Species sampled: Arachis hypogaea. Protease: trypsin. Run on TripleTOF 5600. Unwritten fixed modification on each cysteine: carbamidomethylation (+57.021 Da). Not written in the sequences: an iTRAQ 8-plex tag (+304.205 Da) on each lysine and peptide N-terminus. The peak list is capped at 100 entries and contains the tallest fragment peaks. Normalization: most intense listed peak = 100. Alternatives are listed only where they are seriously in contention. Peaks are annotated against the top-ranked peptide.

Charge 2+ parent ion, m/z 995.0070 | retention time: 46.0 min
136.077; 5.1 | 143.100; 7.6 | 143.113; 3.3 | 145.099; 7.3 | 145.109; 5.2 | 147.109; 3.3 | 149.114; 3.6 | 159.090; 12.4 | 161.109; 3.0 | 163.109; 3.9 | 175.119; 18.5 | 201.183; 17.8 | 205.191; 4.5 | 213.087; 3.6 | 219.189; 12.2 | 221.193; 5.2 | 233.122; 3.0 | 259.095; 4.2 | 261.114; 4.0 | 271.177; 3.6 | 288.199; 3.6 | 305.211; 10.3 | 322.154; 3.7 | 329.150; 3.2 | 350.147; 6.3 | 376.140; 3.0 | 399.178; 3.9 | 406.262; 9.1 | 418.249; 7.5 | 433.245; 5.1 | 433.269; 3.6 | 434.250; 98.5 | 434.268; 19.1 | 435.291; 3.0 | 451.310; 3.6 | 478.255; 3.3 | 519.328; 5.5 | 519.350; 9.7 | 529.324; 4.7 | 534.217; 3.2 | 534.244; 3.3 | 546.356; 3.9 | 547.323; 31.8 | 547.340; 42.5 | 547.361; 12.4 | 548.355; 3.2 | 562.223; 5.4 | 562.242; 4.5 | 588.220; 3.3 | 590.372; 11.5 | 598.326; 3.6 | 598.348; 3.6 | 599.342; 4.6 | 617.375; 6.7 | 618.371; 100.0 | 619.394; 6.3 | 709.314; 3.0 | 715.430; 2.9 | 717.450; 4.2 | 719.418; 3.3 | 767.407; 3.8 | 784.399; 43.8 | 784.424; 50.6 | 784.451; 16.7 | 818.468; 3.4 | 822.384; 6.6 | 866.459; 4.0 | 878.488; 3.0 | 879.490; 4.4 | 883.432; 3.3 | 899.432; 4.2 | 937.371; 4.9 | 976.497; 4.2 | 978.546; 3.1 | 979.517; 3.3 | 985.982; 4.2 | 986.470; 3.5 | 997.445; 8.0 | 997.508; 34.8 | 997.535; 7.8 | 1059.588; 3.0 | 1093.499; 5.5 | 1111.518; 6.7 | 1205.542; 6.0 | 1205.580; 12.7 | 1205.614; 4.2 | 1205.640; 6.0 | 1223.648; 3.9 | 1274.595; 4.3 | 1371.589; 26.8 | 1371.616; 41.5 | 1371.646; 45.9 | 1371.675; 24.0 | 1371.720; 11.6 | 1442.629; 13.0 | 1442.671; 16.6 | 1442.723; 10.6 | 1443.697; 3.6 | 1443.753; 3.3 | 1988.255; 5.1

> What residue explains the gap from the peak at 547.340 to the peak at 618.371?
Spacing 71.031 -> alanine (A), residue mass 71.037.

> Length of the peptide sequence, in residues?
Length: 13 residues.

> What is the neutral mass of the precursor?
1987.999 Da, i.e. (m/z − 1.00728) × 2.

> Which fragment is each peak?
175.119 = y1, 288.199 = y2, 598.326 = y4, 784.424 = y5, 899.432 = y6, 1111.518 = y8, 1274.595 = y9, 1371.646 = y10, 1442.671 = y11, 434.250 = b1, 547.340 = b2, 618.371 = b3, 715.430 = b4, 878.488 = b5, 1205.614 = b8, 271.177 = y2-NH3, 418.249 = y3-NH3, 1093.499 = y8-H2O, 529.324 = b2-H2O, 406.262 = a1, 519.350 = a2, 590.372 = a3, 985.982 = p-H2O^2, 213.087 = internal DP, 322.154 = internal WY-CO, 350.147 = internal WY, 822.384 = internal PDWYFI, 136.077 = immonium Y, 159.090 = immonium W, 305.211 = intact tag

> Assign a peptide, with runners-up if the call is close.
ELAPYDPDWYFIR (confidence 0.98)

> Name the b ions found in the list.
b1, b2, b3, b4, b5 and b8.

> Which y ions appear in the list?
y1, y2, y4, y5, y6, y8, y9, y10 and y11.